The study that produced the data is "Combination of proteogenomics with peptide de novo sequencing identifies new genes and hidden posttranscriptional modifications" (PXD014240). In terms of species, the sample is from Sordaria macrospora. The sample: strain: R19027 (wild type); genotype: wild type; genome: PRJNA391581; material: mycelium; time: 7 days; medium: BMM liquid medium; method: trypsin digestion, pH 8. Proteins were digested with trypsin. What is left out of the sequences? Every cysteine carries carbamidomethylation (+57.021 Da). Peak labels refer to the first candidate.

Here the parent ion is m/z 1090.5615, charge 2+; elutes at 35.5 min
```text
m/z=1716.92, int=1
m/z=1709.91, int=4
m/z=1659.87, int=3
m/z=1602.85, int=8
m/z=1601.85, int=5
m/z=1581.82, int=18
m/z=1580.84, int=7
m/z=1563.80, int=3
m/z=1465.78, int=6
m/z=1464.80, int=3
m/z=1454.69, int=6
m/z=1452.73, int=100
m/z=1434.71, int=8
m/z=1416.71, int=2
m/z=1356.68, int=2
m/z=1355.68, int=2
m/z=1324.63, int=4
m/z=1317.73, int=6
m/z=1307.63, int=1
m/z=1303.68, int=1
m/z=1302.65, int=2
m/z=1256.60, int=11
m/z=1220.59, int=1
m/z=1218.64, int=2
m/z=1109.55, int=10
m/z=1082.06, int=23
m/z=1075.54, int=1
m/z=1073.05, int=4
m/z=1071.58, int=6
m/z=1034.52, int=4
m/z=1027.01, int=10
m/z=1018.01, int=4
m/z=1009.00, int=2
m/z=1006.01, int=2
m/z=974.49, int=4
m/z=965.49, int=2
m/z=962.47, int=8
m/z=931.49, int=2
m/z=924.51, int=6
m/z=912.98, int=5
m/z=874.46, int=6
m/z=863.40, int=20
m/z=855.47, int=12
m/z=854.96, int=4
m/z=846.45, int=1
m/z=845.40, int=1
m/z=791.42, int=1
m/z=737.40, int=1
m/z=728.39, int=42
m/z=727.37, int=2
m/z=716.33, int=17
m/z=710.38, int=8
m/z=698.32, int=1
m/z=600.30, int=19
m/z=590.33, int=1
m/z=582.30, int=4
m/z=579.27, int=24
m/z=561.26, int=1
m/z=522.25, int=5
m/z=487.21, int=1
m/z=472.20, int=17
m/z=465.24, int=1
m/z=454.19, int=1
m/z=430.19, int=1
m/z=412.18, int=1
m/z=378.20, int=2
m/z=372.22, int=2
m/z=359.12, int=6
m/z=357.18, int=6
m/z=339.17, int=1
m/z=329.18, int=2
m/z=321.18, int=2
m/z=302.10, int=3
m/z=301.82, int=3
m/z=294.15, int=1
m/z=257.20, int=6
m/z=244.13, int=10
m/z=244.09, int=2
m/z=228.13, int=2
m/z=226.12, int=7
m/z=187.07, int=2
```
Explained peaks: 321.18 [y3+], 378.20 [y4+], 465.24 [y5+], 522.25 [y6+], 579.27 [y7+], 716.33 [y8+], 863.40 [y9+], 962.47 [y10+], 1109.55 [y11+], 1256.60 [y12+], 1355.68 [y13+], 1452.73 [y14+], 1580.84 [y15+], 854.96 [y16++], 228.13 [b3+], 357.18 [b4+], 472.20 [b5+], 600.30 [b6+], 728.39 [b7+], 924.51 [b9+], 1071.58 [b10+], 1218.64 [b11+], 1317.73 [b12+], 1464.80 [b13+], 1601.85 [b14+], 561.26 [y7-H2O+], 698.32 [y8-H2O+], 845.40 [y9-H2O+], 1434.71 [y14-H2O+], 1563.80 [y15-NH3+], 846.45 [y16-NH3++], 339.17 [b4-H2O+], 454.19 [b5-H2O+], 582.30 [b6-H2O+], 710.38 [b7-H2O+], 965.49 [b19-NH3++], 1009.00 [b20-NH3++], 329.18 [a4+], 1082.06 [parent-NH3++], 187.07 [internal GE], 244.09 [internal GGE], 244.13 [internal DK], 257.20 [internal KK], 302.10 [internal GED], 359.12 [internal GGED], 372.22 [internal DKK], 430.19 [internal GEDK], 590.33 [internal PVFFV], 737.40 [internal PVFFVF], 1356.68 [y13+ M+1], 1602.85 [b14+ M+1]
Assignment: LGGEDKKPVFFVFHGGSGSSK
Est. probability: 99%
Monoisotopic mass: 2179.1062 Da | Share of listed intensity explained: 78% | Backbone bonds with an ion: 16 of 20 | Protein's organism: Sordaria macrospora | Precursor neutral mass: 2179.108 Da | Residues the ladder does not order: L1-G3, S19-K21